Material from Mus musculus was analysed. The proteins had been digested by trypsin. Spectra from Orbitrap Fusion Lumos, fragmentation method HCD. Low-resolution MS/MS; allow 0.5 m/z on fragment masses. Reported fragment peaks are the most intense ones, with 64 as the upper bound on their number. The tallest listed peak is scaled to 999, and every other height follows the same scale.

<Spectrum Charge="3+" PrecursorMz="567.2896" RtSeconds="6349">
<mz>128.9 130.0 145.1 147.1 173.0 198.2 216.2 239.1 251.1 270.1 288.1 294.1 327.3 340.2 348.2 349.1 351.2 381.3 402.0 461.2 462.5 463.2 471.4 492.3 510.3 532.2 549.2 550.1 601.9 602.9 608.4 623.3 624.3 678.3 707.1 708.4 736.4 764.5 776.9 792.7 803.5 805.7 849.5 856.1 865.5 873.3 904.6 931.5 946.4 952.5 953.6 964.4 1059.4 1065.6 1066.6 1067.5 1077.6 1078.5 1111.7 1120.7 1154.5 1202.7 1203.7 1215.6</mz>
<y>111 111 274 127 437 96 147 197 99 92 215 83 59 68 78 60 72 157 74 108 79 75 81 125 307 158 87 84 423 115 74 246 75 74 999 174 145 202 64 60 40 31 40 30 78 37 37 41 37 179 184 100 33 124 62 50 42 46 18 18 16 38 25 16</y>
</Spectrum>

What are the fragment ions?
y1 = 147.1, y2 = 294.1, y3 = 381.3, y4 = 510.3, y5 = 623.3, y6 = 736.4, y7 = 865.5, y8 = 952.5, y9 = 1065.6, y10 = 1202.7, y10^2 = 601.9, y12^2 = 707.1, y13^2 = 764.5, b2 = 173.0, b3 = 288.1, b9 = 964.4, b10 = 1077.6, y1-NH3 = 130.0, y4-H2O = 492.3, b3-H2O = 270.1, b9-H2O = 946.4, a2 = 145.1, y5 isotope = 624.3, y9 isotope = 1066.6, y10 isotope = 1203.7

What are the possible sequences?
DGDPLHISELLESFK 99%

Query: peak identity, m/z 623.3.
m/z 623.3 represents y5, namely the last 5 residues (LESFK), charge 1+.

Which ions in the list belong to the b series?
b2, b3, b9 and b10.

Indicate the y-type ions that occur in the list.
y1, y2, y3, y4, y5, y6, y7, y8, y9, y10, y12 and y13.

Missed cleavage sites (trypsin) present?
No, none.